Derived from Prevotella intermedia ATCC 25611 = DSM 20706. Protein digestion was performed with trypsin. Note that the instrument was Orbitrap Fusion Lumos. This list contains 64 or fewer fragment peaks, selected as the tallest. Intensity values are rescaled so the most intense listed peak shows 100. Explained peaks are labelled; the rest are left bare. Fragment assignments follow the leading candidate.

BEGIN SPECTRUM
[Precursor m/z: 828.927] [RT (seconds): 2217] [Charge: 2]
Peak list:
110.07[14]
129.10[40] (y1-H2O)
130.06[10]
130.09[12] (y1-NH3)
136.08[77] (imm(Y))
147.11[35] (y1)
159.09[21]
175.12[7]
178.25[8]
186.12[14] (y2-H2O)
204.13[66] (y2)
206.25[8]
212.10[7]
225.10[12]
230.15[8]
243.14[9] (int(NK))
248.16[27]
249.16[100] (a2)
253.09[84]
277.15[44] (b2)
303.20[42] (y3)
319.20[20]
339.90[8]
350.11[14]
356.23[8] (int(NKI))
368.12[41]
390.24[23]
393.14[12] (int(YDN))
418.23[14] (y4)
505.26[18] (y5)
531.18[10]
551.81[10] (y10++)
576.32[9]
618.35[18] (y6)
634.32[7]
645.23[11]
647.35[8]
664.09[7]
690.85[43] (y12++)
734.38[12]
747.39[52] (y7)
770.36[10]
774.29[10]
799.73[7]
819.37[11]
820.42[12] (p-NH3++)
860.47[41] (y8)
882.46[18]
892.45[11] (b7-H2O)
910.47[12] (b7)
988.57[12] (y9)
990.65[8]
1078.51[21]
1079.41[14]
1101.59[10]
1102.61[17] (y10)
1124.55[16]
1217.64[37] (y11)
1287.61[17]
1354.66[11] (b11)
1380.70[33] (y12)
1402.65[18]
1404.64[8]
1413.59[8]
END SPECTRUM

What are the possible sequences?
YLYDNKIELSDVGK 99%
Probably co-isolated: DHDYNQFSAWAATK (2+), giving 248.16 y2, 253.09 b2, 319.20 y3, 368.12 b3, 390.24 y4, 531.18 b4, 576.32 y5, 645.23 b5, 647.35 y6, 734.38 y7